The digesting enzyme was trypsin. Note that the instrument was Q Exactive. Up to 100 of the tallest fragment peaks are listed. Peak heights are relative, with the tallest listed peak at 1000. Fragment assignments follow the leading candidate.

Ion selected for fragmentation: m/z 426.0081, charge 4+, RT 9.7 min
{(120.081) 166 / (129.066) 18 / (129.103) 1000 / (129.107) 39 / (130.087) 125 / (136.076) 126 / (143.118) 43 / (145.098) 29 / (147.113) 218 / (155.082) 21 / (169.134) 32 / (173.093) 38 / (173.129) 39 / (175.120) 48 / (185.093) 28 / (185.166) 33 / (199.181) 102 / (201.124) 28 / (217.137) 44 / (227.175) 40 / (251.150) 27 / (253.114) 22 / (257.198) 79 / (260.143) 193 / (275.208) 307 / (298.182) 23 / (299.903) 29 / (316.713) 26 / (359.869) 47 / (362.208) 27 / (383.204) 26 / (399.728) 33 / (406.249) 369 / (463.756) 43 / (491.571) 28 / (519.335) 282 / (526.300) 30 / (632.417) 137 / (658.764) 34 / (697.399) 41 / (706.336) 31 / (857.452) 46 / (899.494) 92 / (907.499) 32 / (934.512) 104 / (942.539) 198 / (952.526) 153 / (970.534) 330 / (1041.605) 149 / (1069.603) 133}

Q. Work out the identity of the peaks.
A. 129.103 y1-H2O | 130.087 y1-NH3 | 145.098 int(TA-CO) | 147.113 y1 | 155.082 int(TA-H2O) | 173.093 int(TA) | 173.129 a2 | 199.181 int(II-CO) | 201.124 b2 | 227.175 int(II) | 257.198 y2-H2O | 260.143 int(MK) | 275.208 y2 | 316.713 y5++ | 399.728 b7++ | 406.249 y3 | 519.335 y4 | 526.300 b10-H2O++ | 632.417 y5 | 697.399 b6 | 899.494 b8 | 942.539 a9 | 952.526 b9-H2O | 970.534 b9 | 1041.605 a10 | 1069.603 b10

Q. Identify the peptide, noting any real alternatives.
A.
  ISRKPDTTAVIIMKK, near certain, 99%

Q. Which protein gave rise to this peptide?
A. 60S ribosomal protein L38 (PF3D7_1130100, Q8II62), residues 14 to 28.